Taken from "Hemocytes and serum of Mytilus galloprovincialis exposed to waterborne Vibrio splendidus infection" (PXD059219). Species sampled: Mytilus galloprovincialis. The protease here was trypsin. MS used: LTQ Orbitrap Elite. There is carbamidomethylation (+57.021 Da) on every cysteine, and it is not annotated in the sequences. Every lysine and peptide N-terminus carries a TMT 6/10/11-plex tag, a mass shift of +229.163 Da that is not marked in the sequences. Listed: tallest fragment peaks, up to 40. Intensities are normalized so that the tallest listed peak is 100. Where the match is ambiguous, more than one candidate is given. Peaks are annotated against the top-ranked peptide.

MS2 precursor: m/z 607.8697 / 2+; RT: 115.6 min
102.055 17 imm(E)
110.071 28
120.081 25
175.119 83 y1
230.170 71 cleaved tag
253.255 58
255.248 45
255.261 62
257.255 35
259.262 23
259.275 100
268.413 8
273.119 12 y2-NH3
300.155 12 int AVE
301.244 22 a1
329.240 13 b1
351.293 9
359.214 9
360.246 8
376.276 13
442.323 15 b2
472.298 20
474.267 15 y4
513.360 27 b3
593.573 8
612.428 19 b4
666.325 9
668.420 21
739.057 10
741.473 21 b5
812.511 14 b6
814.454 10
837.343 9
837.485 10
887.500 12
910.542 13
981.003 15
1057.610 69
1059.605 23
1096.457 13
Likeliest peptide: VLAVEALDR 99%
Mods: only the fixed ones
Formula: C51[13C]4H96N13[15N]O16
Error: +1.3 ppm
Matched intensity: 34%
Bonds covered: 7 of 8
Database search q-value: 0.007
Measured neutral mass: 1213.725 Da
Residues the ladder does not order: L7-D8